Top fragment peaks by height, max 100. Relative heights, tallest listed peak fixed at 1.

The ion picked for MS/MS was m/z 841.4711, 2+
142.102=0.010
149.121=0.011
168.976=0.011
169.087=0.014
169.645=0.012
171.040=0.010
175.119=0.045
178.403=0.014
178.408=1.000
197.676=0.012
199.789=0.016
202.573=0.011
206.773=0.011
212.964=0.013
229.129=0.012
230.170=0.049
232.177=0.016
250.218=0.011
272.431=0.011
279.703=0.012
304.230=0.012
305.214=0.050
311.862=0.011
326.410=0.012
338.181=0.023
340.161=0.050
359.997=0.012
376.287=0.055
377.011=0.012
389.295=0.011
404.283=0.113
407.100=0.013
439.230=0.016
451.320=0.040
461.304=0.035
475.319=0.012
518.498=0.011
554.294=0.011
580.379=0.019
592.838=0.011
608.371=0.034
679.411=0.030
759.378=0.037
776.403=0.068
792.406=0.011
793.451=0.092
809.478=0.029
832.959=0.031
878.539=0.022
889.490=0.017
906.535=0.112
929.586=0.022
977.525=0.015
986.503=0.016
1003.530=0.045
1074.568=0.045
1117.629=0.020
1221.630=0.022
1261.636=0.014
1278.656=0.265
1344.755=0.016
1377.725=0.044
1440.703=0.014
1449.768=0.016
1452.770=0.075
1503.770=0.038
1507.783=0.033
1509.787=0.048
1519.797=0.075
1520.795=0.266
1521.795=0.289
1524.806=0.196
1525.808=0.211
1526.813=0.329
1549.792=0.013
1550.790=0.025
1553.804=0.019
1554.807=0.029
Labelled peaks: 175.12 (y1) | 338.18 (y2) | 776.40 (y6) | 889.49 (y7) | 1003.53 (y8) | 1074.57 (y9) | 1221.63 (y10) | 1278.66 (y11) | 404.28 (b1) | 461.30 (b2) | 608.37 (b3) | 679.41 (b4) | 793.45 (b5) | 906.54 (b6) | 1117.63 (b8) | 1344.76 (b10) | 759.38 (y6-NH3) | 986.50 (y8-NH3) | 1261.64 (y11-NH3) | 376.29 (a1) | 580.38 (a3) | 878.54 (a6) | 832.96 (precursor-NH3++) | 340.16 (PNQ internal) | 439.23 (NLPN internal) | 305.21 (cleaved tag)
Candidates:
  [TMTpro]-VGFANLPNQVYR (99%)
PTMs: a TMTpro tag on the N-terminus
Theoretical neutral mass: 1680.9272 Da
Error: +0.2 ppm
Share of listed intensity explained: 29%
Cleavages seen: 9 of 11
Source protein: Septin-7 (SEPTIN7, Q16181)
Measured neutral mass: 1680.928 Da
Cleavage: one end was not made by the enzyme
Order not shown by the fragments: P7-N8, Q9-V10

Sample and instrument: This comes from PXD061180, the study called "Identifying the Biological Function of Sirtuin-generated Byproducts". Organism: Homo sapiens. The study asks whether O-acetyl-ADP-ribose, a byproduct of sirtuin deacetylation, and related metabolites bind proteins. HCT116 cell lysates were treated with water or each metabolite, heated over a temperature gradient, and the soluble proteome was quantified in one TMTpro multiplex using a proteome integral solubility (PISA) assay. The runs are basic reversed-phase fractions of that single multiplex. Conditions of this sample: strain: HCT116; material: cell lysate; extract: soluble fraction after 48-58 °C heat gradient; multiplexed treatments: water control, O-acetyl-ADP-ribose, ADP-ribose, nicotinamide, NAD, AMP (1 mM each). Peptides were produced with trypsin as the protease. Peptides were fragmented with HCD and the spectra were recorded on Orbitrap Fusion Lumos.